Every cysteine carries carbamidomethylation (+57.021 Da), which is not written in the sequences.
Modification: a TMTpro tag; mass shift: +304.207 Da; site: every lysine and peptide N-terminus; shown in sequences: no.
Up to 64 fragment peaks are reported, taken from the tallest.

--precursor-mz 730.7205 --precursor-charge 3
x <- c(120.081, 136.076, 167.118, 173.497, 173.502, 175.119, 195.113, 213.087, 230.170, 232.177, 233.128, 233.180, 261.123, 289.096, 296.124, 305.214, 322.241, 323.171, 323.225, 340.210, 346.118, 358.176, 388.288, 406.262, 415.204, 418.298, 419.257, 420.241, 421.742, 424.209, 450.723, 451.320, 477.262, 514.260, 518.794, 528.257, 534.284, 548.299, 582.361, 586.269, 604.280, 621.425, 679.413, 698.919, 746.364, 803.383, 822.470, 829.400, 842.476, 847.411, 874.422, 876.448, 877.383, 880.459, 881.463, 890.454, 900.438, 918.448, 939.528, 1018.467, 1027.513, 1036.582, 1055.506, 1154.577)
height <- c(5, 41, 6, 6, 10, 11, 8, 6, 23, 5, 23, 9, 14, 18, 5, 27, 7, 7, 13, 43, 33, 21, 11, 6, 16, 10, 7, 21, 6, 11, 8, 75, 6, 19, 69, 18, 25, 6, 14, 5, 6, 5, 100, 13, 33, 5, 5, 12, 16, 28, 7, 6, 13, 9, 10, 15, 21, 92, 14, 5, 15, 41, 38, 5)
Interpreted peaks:
136.08: imm Y
167.12: int(PP-28)
195.11: int(PP)
213.09: int(PD)
233.13: int(PY-28)
261.12: int(PY)
305.21: tag ion
340.21: y3^2+
358.18: int(PPY)
420.24: b1
421.74: y4^2+
451.32: y1
477.26: b2
518.79: y6^2+
528.26: b8^2+
534.28: b3
582.36: y2
586.27: int(PPYPM)
679.41: y3
746.36: b5
829.40: b6-18
842.48: y4
847.41: b6
890.45: a7
900.44: b7-18
918.45: b7
939.53: y5
1027.51: a8
1036.58: y6
1055.51: b8
1154.58: b9
Interpretation: DGGPDTAHVPPYPMK - 99%
Precursor mass error: -1.8 ppm; Bonds covered: 13 of 14; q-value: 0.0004; Observed mass: 2189.140 Da; Order not shown by the fragments: P4-D5

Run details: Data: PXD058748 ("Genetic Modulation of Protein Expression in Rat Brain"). Organism: Rattus norvegicus. The protein sample was treated with trypsin for digestion. The mass spectrometer used was Orbitrap Fusion, with HCD as the fragmentation method.